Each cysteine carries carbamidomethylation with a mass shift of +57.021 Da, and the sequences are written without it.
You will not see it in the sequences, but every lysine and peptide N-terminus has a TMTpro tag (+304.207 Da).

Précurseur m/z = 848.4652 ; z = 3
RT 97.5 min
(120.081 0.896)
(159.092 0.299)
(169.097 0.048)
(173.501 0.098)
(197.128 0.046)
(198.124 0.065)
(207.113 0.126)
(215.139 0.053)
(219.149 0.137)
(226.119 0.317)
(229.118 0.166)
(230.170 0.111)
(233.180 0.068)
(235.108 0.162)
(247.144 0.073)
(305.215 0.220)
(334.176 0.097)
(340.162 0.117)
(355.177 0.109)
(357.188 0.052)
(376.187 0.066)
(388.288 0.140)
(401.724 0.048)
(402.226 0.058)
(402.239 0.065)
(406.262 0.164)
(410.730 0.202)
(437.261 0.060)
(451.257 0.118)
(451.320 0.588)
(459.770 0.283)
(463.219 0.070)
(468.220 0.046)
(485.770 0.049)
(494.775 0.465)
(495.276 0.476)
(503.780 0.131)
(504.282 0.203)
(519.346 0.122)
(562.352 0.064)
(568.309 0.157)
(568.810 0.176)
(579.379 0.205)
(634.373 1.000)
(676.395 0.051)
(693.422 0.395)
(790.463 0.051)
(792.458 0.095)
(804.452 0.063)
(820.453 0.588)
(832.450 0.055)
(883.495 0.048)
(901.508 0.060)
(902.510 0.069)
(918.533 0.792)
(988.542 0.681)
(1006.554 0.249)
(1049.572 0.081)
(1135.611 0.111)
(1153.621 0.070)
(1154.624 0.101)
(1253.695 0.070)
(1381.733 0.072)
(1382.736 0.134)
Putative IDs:
* TIDWVSFVEIMPQNQK	0.99
Modifications: only the fixed ones
Calculated monoisotopic mass: 2542.3751 Da
Error: -0.5 ppm
Order not shown by the fragments: V5-S6, V8-E9, P12-Q13
Fragment matches:
(120.081 0.896) imm F
(159.092 0.299) imm W
(169.097 0.048) ?
(173.501 0.098) ?
(197.128 0.046) ?
(198.124 0.065) internal PQ-28
(207.113 0.126) internal SF-28
(215.139 0.053) ?
(219.149 0.137) internal FV-28
(226.119 0.317) internal PQ
(229.118 0.166) internal ID
(230.170 0.111) ?
(233.180 0.068) ?
(235.108 0.162) internal SF
(247.144 0.073) internal FV
(305.215 0.220) intact tag
(334.176 0.097) internal VSF
(340.162 0.117) internal PQN
(355.177 0.109) ?
(357.188 0.052) ?
(376.187 0.066) internal FVE
(388.288 0.140) ?
(401.724 0.048) ?
(402.226 0.058) ?
(402.239 0.065) ?
(406.262 0.164) b1
(410.730 0.202) ?
(437.261 0.060) ?
(451.257 0.118) y5-17^2
(451.320 0.588) y1
(459.770 0.283) y5^2
(463.219 0.070) internal SFVE
(468.220 0.046) internal PQNQ
(485.770 0.049) ?
(494.775 0.465) ?
(495.276 0.476) ?
(503.780 0.131) ?
(504.282 0.203) ?
(519.346 0.122) b2
(562.352 0.064) y2-17
(568.309 0.157) ?
(568.810 0.176) ?
(579.379 0.205) y2
(634.373 1.000) b3
(676.395 0.051) y3-17
(693.422 0.395) y3
(790.463 0.051) ?
(792.458 0.095) a4
(804.452 0.063) y4-17
(820.453 0.588) b4
(832.450 0.055) ?
(883.495 0.048) ?
(901.508 0.060) b5-18
(902.510 0.069) b5-18 iso1
(918.533 0.792) y5
(988.542 0.681) b6-18
(1006.554 0.249) b6
(1049.572 0.081) y6
(1135.611 0.111) b7-18
(1153.621 0.070) b7
(1154.624 0.101) ?
(1253.695 0.070) ?
(1381.733 0.072) b9
(1382.736 0.134) ?

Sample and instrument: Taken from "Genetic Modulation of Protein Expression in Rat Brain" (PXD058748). Biological source: Rattus norvegicus. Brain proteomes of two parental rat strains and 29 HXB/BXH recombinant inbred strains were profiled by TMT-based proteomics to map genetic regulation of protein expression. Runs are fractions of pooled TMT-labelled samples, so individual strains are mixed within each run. Sample conditions: material: whole brain. Protein cleavage by trypsin. How were the spectra acquired? On Orbitrap Fusion, using HCD.